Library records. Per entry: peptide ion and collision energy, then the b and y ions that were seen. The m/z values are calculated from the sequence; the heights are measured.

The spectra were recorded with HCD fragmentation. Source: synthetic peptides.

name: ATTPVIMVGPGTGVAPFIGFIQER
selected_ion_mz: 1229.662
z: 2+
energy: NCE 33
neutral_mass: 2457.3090
moz: [175.1190, 274.1397, 304.1616, 371.1925, 432.2201, 470.2609, 545.3042, 583.3450, 692.3726, 714.3855, 749.3940, 794.9277, 813.4539, 823.4385, 862.4781, 870.4753, 1009.5466, 1106.5994, 1177.6365, 1276.7048, 1333.7263, 1434.7739, 1491.7954, 1588.8481, 1645.8696, 1744.9381, 1875.9785, 1989.0626]
intensity: [8, 1, 4, 3, 6, 8, 5, 6, 3, 5, 18, 3, 3, 2, 7, 1, 2, 45, 33, 6, 26, 7, 7, 61, 100, 33, 20, 4]
annotation: ["y1", "b3", "y2", "b4", "y3", "b5", "y4", "b6", "y5", "b7", "y6", "y15++", "b8", "y16++", "y7", "b9", "y8", "y9", "y10", "y11", "y12", "y13", "y14", "y15", "y16", "y17", "y18", "y19"]

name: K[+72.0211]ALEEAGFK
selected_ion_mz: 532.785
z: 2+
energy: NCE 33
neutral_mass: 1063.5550
moz: [147.1128, 272.1605, 294.1812, 351.2027, 385.2445, 422.2398, 551.2824, 643.3297, 680.3250, 793.4091, 864.4462]
intensity: [19, 32, 9, 19, 19, 24, 21, 1, 31, 100, 66]
annotation: ["y1", "b2", "y2", "y3", "b3", "y4", "y5", "b5", "y6", "y7", "y8"]

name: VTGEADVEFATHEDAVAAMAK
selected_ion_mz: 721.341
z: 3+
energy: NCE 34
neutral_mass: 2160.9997
moz: [147.1128, 201.1234, 218.1499, 258.1448, 349.1904, 387.1874, 420.2275, 491.2646, 521.7529, 572.2768, 573.2515, 590.3331, 607.7953, 661.3702, 672.3199, 681.3295, 745.8508, 776.3971, 795.3851, 852.8985, 888.4171, 905.4397, 952.9384, 972.9359, 981.4491, 1031.9729, 1042.4987, 1143.5463, 1214.5834, 1361.6519, 1490.6945, 1572.6813]
intensity: [53, 100, 54, 13, 41, 14, 31, 45, 22, 15, 7, 12, 17, 18, 9, 42, 32, 23, 40, 32, 41, 40, 11, 6, 62, 21, 88, 66, 50, 40, 31, 5]
annotation: ["y1", "b2", "y2", "b3", "y3", "b4", "y4", "y5", "y10++", "y11++", "b6", "y6", "y12++", "y7", "b7", "y13++", "y14++", "y8", "y15++", "y16++", "y17++", "y9", "y18++", "b19++", "y19++", "y20++", "y10", "y11", "y12", "y13", "y14", "b15"]

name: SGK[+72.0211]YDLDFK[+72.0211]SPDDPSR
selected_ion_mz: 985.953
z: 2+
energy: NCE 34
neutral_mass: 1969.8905
moz: [175.1190, 345.1768, 359.2037, 474.2307, 686.3104, 773.3424, 973.4585, 1120.5270, 1235.5538, 1348.6379, 1463.6649, 1626.7281]
intensity: [23, 56, 100, 18, 32, 31, 13, 22, 23, 17, 16, 17]
annotation: ["y1", "b3", "y3", "y4", "y6", "y7", "y8", "y9", "y10", "y11", "y12", "y13"]

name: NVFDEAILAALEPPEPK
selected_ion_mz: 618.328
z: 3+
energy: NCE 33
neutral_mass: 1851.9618
moz: [147.1128, 187.1077, 214.1186, 244.1656, 284.1605, 361.1870, 470.2609, 567.3137, 605.2566, 676.2937, 696.3563, 789.3777, 809.4404, 880.4775, 902.4618, 951.5146, 973.4989, 1064.5986, 1177.6827]
intensity: [7, 2, 14, 21, 3, 4, 8, 100, 4, 17, 11, 17, 16, 19, 4, 19, 3, 7, 3]
annotation: ["y1", "y3++", "b2", "y2", "y5++", "b3", "y4", "y5", "b5", "b6", "y6", "b7", "y7", "y8", "b8", "y9", "b9", "y10", "y11"]

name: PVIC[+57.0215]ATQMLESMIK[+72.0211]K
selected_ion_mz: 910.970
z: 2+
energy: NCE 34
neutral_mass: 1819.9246
moz: [147.1128, 197.1284, 310.2125, 347.2289, 460.3130, 591.3535, 678.3855, 807.4280, 920.5121, 1051.5526, 1179.6112, 1280.6588, 1351.6960]
intensity: [10, 100, 23, 47, 16, 9, 21, 15, 17, 19, 8, 21, 14]
annotation: ["y1", "b2", "b3", "y2", "y3", "y4", "y5", "y6", "y7", "y8", "y9", "y10", "y11"]

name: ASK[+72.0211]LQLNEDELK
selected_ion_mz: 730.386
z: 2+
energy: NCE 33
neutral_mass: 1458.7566
moz: [147.1128, 159.0764, 260.1969, 359.1925, 389.2395, 472.2766, 504.2664, 600.3351, 633.3090, 747.3519, 860.4360, 988.4946, 1101.5786, 1301.6947]
intensity: [43, 4, 17, 64, 32, 17, 23, 4, 20, 58, 84, 78, 100, 5]
annotation: ["y1", "b2", "y2", "b3", "y3", "b4", "y4", "b5", "y5", "y6", "y7", "y8", "y9", "y10"]

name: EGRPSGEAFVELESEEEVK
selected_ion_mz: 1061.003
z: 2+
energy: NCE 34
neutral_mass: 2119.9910
moz: [147.1128, 246.1812, 343.1725, 375.2238, 504.2664, 515.7513, 580.2725, 713.3213, 720.3410, 784.3584, 931.4268, 962.4677, 1030.4952, 1159.5378, 1272.6219, 1401.6644, 1617.7391, 1875.8243]
intensity: [52, 89, 44, 24, 34, 36, 37, 15, 37, 26, 45, 26, 79, 100, 33, 66, 18, 25]
annotation: ["y1", "y2", "b3", "y3", "y4", "b10++", "b11++", "b7", "y6", "b8", "b9", "y8", "b10", "b11", "b12", "b13", "b15", "b17"]

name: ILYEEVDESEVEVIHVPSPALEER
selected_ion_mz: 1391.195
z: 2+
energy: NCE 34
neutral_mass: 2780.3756
moz: [175.1190, 227.1754, 304.1616, 714.3781, 801.4101, 862.4193, 898.4629, 991.4619, 997.5313, 1134.5902, 1247.6743, 1346.7427, 1574.8536]
intensity: [16, 6, 9, 9, 4, 6, 100, 6, 17, 28, 13, 5, 5]
annotation: ["y1", "b2", "y2", "y6", "y7", "b7", "y8", "b8", "y9", "y10", "y11", "y12", "y14"]

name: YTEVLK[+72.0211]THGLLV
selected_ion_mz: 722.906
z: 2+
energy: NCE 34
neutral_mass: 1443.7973
moz: [118.0863, 231.1703, 265.1183, 394.1609, 493.2293, 538.3348, 551.2824, 606.3134, 639.3824, 641.3743, 806.4294, 839.4985, 952.5826, 1044.5360, 1051.6510, 1101.5575, 1180.6936, 1214.6416, 1281.7413, 1327.7256]
intensity: [7, 48, 97, 74, 30, 68, 4, 6, 49, 3, 5, 69, 100, 4, 47, 25, 57, 28, 20, 3]
annotation: ["y1", "y2", "b2", "b3", "b4", "y5", "b9++", "b5", "y6", "y11++", "b6", "y7", "y8", "b8", "y9", "b9", "y10", "b10", "y11", "b11"]

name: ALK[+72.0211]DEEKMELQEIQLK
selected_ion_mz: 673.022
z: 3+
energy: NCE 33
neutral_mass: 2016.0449
moz: [147.1128, 185.1284, 260.1969, 315.1607, 385.2445, 388.2554, 443.7295, 500.2715, 501.3395, 509.2497, 573.7710, 630.3821, 758.4407, 815.4056, 871.5247, 886.4517, 916.9691, 1000.5673, 1017.4921, 1131.6078, 1146.5347, 1259.6188]
intensity: [98, 24, 81, 27, 14, 52, 27, 7, 71, 24, 7, 54, 100, 9, 85, 100, 8, 67, 41, 33, 54, 8]
annotation: ["y1", "b2", "y2", "b5++", "b3", "y3", "b7++", "b4", "y4", "b8++", "b9++", "y5", "y6", "b13++", "y7", "b7", "y14++", "y8", "b8", "y9", "b9", "b10"]